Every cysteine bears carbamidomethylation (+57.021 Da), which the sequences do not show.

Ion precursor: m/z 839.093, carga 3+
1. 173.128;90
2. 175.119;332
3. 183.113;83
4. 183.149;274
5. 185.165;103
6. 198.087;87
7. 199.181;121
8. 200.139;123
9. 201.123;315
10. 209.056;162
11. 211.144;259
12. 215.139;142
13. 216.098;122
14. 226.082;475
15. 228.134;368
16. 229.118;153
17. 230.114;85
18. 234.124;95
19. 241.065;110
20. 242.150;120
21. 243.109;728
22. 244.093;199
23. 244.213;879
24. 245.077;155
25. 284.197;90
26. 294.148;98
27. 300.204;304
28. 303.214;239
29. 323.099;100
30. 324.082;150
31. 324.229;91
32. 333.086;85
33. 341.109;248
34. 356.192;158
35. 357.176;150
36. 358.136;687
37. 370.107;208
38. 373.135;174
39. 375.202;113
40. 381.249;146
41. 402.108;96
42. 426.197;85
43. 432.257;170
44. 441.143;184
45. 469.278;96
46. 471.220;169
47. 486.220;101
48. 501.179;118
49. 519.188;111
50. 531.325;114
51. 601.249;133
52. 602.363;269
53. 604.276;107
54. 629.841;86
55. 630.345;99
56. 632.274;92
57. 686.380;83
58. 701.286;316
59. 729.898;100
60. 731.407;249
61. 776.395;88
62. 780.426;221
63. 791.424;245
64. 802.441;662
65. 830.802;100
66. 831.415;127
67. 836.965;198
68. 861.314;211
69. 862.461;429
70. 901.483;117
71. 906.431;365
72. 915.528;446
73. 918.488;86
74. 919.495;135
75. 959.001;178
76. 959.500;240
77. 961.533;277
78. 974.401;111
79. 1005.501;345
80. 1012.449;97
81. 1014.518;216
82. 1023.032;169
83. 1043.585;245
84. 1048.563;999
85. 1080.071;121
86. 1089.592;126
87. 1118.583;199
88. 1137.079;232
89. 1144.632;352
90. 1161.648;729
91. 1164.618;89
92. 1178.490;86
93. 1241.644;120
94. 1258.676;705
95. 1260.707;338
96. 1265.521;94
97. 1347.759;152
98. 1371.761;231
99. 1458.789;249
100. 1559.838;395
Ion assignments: 175.12 = y1 +R, 303.21 = y2 +K, 432.26 = y3 +E, 531.33 = y4 +V, 602.36 = y5 +A, 731.41 = y6 +E, 802.44 = y7 +A, 915.53 = y8 +L, 1043.59 = y9 +Q, 1144.63 = y10 +T, 1258.68 = y11 +N, 629.84 = y11²⁺, 1371.76 = y12 +I, 686.38 = y12²⁺, 1458.79 = y13 +S, 729.90 = y13²⁺, 1559.84 = y14 +T, 780.43 = y14²⁺, 836.97 = y15²⁺ +I, 901.48 = y16²⁺ +E, 959.00 = y17²⁺ +D, 1023.03 = y18²⁺ +Q, 1137.08 = y20²⁺ +DL, 243.11 = b2 +NQ, 358.14 = b3 +D, 471.22 = b4 +L, 1241.64 = y11-NH3, 1014.52 = y18-NH3²⁺, 226.08 = b2-NH3, 341.11 = b3-NH3, 357.18 = int. QDL, 373.14 = int. QDE, 486.22 = int. LQDE, 630.35 = y11²⁺ M+1, 959.50 = y17²⁺ M+1
First choice: NQDLQDEITSINTQLAEAVEKR
ID confidence: 0.99
Modifications: none | Elemental formula: C104H175N31O41 | Monoisotopic mass: 2514.2562 Da | Source protein: Myosin heavy chain (EHI_140720, C4M3P4) | Location: 864-885 | Taxon: Entamoeba histolytica | Precursor neutral mass: 2514.257 Da

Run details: This sample is of Entamoeba histolytica HM-1:IMSS origin. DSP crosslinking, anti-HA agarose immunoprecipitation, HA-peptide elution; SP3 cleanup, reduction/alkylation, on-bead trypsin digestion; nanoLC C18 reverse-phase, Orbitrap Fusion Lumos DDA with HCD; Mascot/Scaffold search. Conditions of this sample: strain: HM-1:IMSS; material: trophozoites; genotype: empty vector (pEhEx-HA mock); treatment: DSP crosslinking; medium: BIS medium; extract: anti-HA co-immunoprecipitation eluate. Enzymatic digestion was performed using trypsin. These spectra were measured on Orbitrap Fusion Lumos.